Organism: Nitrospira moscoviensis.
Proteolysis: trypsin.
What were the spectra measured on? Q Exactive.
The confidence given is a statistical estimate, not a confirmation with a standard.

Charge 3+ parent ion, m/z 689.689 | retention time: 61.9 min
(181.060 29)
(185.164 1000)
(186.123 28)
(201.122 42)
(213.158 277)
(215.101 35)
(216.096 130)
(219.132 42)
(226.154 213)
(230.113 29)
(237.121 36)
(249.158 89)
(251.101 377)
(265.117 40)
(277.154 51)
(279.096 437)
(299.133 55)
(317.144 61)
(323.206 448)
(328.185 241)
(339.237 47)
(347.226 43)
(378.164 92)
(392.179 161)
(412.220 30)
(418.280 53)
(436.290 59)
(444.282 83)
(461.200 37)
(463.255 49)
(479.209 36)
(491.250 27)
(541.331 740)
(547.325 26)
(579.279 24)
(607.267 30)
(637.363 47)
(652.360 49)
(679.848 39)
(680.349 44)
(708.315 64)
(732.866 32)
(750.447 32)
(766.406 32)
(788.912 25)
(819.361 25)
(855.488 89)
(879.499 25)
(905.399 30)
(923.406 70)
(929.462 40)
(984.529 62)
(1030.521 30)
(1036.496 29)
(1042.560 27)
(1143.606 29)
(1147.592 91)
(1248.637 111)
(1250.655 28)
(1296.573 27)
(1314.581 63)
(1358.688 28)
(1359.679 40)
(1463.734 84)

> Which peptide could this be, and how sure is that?
IVDYLSQTYEGKEPPKIS - 99%

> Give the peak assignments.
[(219.13, "y2"), (347.23, "y3"), (444.28, "y4"), (541.33, "y5"), (855.49, "y8"), (984.53, "y9"), (1147.59, "y10"), (1248.64, "y11"), (1463.73, "y13"), (788.91, "y14^2"), (213.16, "b2"), (328.19, "b3"), (491.25, "b4"), (201.12, "y2-H2O"), (652.36, "y6-H2O"), (1358.69, "y12-H2O"), (1359.68, "y12-NH3"), (679.85, "y12-H2O^2"), (185.16, "a2"), (463.26, "a4"), (186.12, "int(GK)"), (215.10, "int(VD)"), (216.10, "int(SQ)"), (226.15, "int(PK)"), (230.11, "int(QT)"), (237.12, "int(TY-CO)"), (249.16, "int(YL-CO)"), (251.10, "int(DY-CO)"), (265.12, "int(TY)"), (277.15, "int(YL)"), (279.10, "int(DY)"), (299.13, "int(SQT-H2O)"), (317.14, "int(SQT)"), (323.21, "int(PPK)"), (339.24, "int(PKI)"), (378.16, "int(VDY)"), (392.18, "int(DYL)"), (412.22, "int(GKEP)"), (436.29, "int(PPKI)"), (479.21, "int(DYLS)"), (680.35, "y12-H2O^2+i")]

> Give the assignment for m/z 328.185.
It is b3 at m/z 328.185: the first 3 residues (IVD), charge 1+.

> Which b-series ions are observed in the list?
b2, b3 and b4.

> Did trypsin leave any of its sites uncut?
It contains 2, located after K12 and K16.

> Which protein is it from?
Putative dihem cytochrome c (NITMOv2_3642, A0A0K2GGR8), residues 420 to 437.